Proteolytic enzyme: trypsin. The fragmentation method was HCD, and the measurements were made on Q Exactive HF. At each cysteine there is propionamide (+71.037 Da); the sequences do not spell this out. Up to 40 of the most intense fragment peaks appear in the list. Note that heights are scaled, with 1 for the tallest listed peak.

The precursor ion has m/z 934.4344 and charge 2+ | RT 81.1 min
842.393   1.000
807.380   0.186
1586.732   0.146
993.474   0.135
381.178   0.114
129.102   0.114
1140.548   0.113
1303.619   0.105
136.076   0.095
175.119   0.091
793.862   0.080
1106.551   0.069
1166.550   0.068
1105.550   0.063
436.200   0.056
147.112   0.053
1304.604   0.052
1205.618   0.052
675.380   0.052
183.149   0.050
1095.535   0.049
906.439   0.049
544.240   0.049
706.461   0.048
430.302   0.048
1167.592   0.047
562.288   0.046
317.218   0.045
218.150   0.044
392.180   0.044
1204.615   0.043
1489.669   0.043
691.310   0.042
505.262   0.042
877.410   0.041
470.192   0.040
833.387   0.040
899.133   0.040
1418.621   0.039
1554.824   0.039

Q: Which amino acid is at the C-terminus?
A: R (arginine).

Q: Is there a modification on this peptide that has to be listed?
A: Yep: acetylation on the N-terminus.

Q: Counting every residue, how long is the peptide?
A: Number of residues: 17.

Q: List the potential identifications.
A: {"(ac)-AAPPGEYFSVGSQVSCR": "firm"}

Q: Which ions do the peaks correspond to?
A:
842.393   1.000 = y(15) 2+
807.380   0.186 = y(7)
1586.732   0.146 = y(14)
993.474   0.135 = y(9)
381.178   0.114 = int PPGE
129.102   0.114 = ?
1140.548   0.113 = y(10)
1303.619   0.105 = y(11)
136.076   0.095 = immonium Y
175.119   0.091 = y(1)
793.862   0.080 = y(14) 2+
1106.551   0.069 = ?
1166.550   0.068 = ?
1105.550   0.063 = ?
436.200   0.056 = y(3)
147.112   0.053 = ?
1304.604   0.052 = ?
1205.618   0.052 = ?
675.380   0.052 = ?
183.149   0.050 = ?
1095.535   0.049 = ?
906.439   0.049 = y(8)
544.240   0.049 = int PPGEY
706.461   0.048 = ?
430.302   0.048 = ?
1167.592   0.047 = ?
562.288   0.046 = ?
317.218   0.045 = ?
218.150   0.044 = ?
392.180   0.044 = ?
1204.615   0.043 = ?
1489.669   0.043 = y(13)
691.310   0.042 = int PPGEYF
505.262   0.042 = ?
877.410   0.041 = ?
470.192   0.040 = ?
833.387   0.040 = y(15)-H2O 2+
899.133   0.040 = ?
1418.621   0.039 = ?
1554.824   0.039 = ?

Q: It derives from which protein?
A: Protein LSM12 (LSM12, Q3MHD2), residues 2 to 18.